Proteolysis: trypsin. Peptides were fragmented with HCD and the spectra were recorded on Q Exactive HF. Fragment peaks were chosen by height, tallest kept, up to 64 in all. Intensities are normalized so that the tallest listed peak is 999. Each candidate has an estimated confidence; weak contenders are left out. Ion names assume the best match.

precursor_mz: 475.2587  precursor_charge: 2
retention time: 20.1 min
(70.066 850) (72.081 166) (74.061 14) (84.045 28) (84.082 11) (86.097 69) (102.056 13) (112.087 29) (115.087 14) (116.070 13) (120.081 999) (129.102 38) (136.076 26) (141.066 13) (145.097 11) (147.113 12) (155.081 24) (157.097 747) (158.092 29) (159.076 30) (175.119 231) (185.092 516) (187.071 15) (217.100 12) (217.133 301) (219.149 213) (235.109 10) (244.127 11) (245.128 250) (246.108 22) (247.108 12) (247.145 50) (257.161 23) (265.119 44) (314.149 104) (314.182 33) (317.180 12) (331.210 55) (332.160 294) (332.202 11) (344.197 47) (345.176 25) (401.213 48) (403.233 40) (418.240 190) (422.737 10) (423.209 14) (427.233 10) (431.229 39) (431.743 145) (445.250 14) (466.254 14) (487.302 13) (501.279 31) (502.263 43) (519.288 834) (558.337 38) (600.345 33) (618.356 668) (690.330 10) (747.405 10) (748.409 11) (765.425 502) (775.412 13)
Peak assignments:
70.07  imm(P)
72.08  imm(V)
74.06  imm(T)
112.09  imm(R-17)
120.08  imm(F)
157.10  a2
158.09  y1-17
175.12  y1
185.09  b2
217.13  int(PF-28)
219.15  int(FV-28)
244.13  int(SGV)
245.13  int(PF)
246.11  int(TSG)
247.15  int(FV)
257.16  y2-17
314.15  b3-18
314.18  y3-17
331.21  y3
332.16  b3
344.20  int(PFV)
345.18  int(VTSG)
401.21  y4-17
403.23  a4
418.24  y4
422.74  y8-18^2+
431.23  b4
431.74  y8^2+
466.25  parent-18^2+
501.28  y5-18
502.26  y5-17
519.29  y5
600.35  y6-18
618.36  y6
765.43  y7
Top candidate: SPFVTSGVR
How sure: very high
Runners-up: none
Modifications: none; Monoisotopic mass: 948.5029 Da; Precursor error: -0.0 ppm; Cleavages seen: 7 of 8; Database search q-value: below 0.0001; Residues the ladder does not order: G7-V8